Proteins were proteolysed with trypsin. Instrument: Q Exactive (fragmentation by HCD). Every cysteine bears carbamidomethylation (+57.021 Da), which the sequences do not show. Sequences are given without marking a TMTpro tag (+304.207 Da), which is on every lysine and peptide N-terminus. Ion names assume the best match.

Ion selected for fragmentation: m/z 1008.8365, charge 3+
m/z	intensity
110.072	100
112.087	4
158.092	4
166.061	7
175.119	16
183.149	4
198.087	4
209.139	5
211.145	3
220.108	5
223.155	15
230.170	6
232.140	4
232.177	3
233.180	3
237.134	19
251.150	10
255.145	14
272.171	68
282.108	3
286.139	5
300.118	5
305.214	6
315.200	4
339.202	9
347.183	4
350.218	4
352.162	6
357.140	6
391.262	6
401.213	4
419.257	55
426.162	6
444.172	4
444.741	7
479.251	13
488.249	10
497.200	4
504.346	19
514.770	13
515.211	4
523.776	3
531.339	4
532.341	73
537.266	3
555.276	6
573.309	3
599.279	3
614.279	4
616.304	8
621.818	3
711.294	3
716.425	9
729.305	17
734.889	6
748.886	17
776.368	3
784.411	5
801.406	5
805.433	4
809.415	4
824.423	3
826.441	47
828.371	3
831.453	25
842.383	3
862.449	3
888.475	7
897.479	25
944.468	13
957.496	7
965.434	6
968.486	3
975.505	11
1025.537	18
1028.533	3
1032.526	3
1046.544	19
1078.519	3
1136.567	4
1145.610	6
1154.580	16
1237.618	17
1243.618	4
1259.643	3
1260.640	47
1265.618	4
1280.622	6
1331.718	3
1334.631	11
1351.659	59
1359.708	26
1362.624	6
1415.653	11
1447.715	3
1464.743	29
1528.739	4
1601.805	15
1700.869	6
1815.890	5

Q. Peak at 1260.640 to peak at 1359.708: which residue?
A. Observed difference: 99.068. Matching residue: valine (V). Residue mass: 99.068.

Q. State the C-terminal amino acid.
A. R, arginine.

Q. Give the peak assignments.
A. y1 = 175.119; y2 = 272.171; y3 = 401.213; y4 = 488.249; y5 = 616.304; y7 = 826.441; y8 = 897.479; y9 = 1025.537; y10 = 1154.580; y12 = 1415.653; y13 = 1528.739; b1 = 419.257; b2 = 532.341; b4 = 716.425; b5 = 831.453; b6 = 888.475; b7 = 975.505; b8 = 1046.544; b9 = 1145.610; b10 = 1260.640; b11 = 1359.708; b12^2+ = 748.886; b13^2+ = 805.433; b14^2+ = 862.449; y1-NH3 = 158.092; y2-NH3 = 255.145; y5-NH3 = 599.279; y7-NH3 = 809.415; y10-H2O = 1136.567; y11-CH4SO = 1237.618; y12-CH4SO = 1351.659; y13-CH4SO = 1464.743; y14-CH4SO = 1601.805; y15-CH4SO = 1700.869; y16-CH4SO = 1815.890; b7-H2O = 957.496; b8-H2O = 1028.533; b10-NH3 = 1243.618; a1 = 391.262; a2 = 504.346; a11 = 1331.718; LP-CO internal = 183.149; VH-CO internal = 209.139; LP internal = 211.145; HI-CO internal = 223.155; VH internal = 237.134; HI internal = 251.150; PSD-H2O internal = 282.108; AVD internal = 286.139; PSD internal = 300.118; PIQ internal = 339.202; VHI internal = 350.218; DVH internal = 352.162; PSDG internal = 357.140; PSDGS internal = 444.172; PSDGSA internal = 515.211; PIQSE internal = 555.276; Imm-H = 110.072; Imm-R-NH3 = 112.087; intact tag = 305.214

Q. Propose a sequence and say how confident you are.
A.
  NLPSDGSAVDVHINM[+15.9949]EQAPIQSEPR: 0.99

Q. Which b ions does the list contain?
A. b1, b2, b4, b5, b6, b7, b8, b9, b10, b11, b12, b13 and b14.

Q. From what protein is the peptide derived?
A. Large proline-rich protein BAG6 (BAG6, P46379), residues 139 to 163.